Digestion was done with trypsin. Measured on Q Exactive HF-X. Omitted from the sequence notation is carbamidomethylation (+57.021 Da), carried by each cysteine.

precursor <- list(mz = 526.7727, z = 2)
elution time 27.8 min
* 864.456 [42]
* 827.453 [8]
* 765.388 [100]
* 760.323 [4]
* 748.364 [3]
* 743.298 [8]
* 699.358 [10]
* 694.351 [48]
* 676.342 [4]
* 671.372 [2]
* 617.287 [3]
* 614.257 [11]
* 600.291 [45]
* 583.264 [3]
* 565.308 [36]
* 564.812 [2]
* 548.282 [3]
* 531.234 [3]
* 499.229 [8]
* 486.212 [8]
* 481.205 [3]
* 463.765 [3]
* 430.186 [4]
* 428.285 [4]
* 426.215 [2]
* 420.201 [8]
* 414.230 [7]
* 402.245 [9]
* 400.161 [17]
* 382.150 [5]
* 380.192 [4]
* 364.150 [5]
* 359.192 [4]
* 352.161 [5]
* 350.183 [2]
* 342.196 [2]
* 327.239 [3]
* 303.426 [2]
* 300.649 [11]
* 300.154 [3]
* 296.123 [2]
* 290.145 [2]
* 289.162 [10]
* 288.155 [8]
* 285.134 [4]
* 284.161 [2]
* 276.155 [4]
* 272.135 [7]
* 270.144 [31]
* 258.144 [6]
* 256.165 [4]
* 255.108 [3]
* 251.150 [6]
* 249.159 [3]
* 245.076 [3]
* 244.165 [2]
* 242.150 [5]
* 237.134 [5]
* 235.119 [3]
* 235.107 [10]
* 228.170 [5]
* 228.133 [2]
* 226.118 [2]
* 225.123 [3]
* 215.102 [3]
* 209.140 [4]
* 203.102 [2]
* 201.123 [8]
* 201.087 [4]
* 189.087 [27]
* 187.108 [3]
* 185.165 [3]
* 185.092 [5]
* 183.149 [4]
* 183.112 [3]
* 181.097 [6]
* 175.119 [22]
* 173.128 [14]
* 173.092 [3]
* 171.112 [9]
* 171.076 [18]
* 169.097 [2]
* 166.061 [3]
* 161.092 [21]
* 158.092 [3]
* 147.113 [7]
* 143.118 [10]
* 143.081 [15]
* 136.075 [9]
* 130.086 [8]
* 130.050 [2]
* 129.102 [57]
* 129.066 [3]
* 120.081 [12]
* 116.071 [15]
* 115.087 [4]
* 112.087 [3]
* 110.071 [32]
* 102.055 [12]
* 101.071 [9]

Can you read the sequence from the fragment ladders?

For precursor m/z 526.7727 and charge 2+: neutral mass 1051.531 Da.

y series | from C-terminus | start H2O + H+ (19.018):
y1 175.119: +156.101 = R
y2 289.162: +114.043 = N
y3 402.245: +113.083 = L/I
y4 565.308: +163.063 = Y
y5 694.351: +129.043 = E
y6 765.388: +71.037 = A
y7 864.456: +99.068 = V
What is left from the last y ion to MH+: 188.08 = a gap (could be S + T, in either order)

The b series goes from the N-terminus, and its starting value is a proton (1.007):
b2 189.087: +188.080 = a gap (could be G + M, or S + T, in either order)
b3 288.155: +99.068 = V
b4 359.192: +71.037 = A

Reading, N- to C-terminus: [188.080 Da]VAEYLNR (unresolved stretches are given as masses). Read L as L or I.

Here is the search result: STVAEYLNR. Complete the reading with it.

188.080 Da is ST, whose residues add up to 188.080.
Peptide mass: 1051.530 Da (calculated).

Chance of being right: 99%
Ions assigned:
* 102.06 = imm E
* 112.09 = imm R-NH3
* 136.08 = imm Y
* 143.12 = internal-VA-CO
* 158.09 = y1-NH3
* 161.09 = a2
* 171.08 = b2-H2O
* 171.11 = internal-VA
* 173.09 = internal-AE-CO
* 173.13 = internal-TV-CO
* 175.12 = y1
* 183.11 = internal-TV-H2O
* 189.09 = b2
* 201.09 = internal-AE
* 201.12 = internal-TV
* 228.13 = internal-LN
* 270.14 = b3-H2O
* 272.14 = y2-NH3
* 288.16 = b3
* 289.16 = y2
* 300.15 = internal-VAE
* 359.19 = b4
* 364.15 = internal-AEY
* 402.25 = y3
* 548.28 = y4-NH3
* 565.31 = y4
* 676.34 = y5-H2O
* 694.35 = y5
* 748.36 = y6-NH3
* 765.39 = y6
* 864.46 = y7